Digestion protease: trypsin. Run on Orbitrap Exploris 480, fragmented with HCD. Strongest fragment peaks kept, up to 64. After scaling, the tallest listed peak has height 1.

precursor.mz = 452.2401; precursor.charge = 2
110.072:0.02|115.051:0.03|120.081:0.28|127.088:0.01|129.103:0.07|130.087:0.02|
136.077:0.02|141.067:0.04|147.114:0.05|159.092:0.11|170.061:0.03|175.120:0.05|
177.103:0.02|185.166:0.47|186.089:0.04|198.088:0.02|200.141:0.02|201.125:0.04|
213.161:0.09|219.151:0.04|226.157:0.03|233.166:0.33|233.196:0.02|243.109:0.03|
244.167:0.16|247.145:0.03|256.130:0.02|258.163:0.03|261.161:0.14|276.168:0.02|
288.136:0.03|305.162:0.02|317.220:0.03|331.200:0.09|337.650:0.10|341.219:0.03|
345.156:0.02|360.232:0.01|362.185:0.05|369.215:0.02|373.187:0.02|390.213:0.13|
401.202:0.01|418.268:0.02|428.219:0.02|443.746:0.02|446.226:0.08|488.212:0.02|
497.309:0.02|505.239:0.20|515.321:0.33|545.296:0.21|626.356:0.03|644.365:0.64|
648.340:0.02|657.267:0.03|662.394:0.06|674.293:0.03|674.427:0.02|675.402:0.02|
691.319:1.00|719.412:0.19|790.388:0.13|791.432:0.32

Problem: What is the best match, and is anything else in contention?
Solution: LVWDNTR
Posterior probability: 0.99
Other candidates: none in contention

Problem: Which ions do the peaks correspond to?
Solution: y1 (175.120), y2 (276.168), y3 (390.213), y4 (505.239), y5 (691.319), y6 (790.388), b2 (213.161), y3-NH3 (373.187), y4-NH3 (488.212), y5-NH3 (674.293), y5-NH3(2+) (337.650), a2 (185.166), imm. W (159.092)
Probable co-eluting peptide: GGAGFPTGLK [z=2] - b2 (115.051), y1 (147.114), b3 (186.089), b4 (243.109), y3 (317.220), y4 (418.268), y5 (515.321), y6 (662.394), y7 (719.412)